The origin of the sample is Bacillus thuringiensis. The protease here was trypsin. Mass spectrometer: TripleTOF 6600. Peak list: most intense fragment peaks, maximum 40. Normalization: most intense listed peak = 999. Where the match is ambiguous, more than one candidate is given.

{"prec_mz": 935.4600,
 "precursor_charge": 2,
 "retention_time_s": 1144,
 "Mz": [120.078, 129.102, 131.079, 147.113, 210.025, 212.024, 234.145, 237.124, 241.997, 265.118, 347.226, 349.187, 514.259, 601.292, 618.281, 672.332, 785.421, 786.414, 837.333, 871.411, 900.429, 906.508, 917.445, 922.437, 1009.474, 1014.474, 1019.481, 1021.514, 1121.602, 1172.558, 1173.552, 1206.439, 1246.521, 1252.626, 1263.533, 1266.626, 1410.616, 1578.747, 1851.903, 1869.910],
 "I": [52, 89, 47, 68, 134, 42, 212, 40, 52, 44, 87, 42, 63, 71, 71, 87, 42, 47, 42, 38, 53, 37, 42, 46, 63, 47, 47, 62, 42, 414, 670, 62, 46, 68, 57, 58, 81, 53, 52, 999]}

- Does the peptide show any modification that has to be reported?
  None.

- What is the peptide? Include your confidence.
  KYGPGDMTNGNQFIISK, probability 99%

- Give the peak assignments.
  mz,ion
1869.910,precursor
234.145,y2
129.102,y1-H2O
347.226,y3
1410.616,b13
618.281,b6
147.113,y1
1252.626,y11
1263.533,b12
1578.747,y15
120.078,F immonium
1246.521,b12-NH3
349.187,b3
1121.602,y10
871.411,y16²⁺
906.508,y8

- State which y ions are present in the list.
  y1, y2, y3, y8, y10, y11, y15 and y16.

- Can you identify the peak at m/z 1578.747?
  m/z 1578.747 = y15; the last 15 residues (GPGDMTNGNQFIISK), charge 1+.

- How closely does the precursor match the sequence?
  Theoretical m/z 935.4618; mass error -1.9 ppm.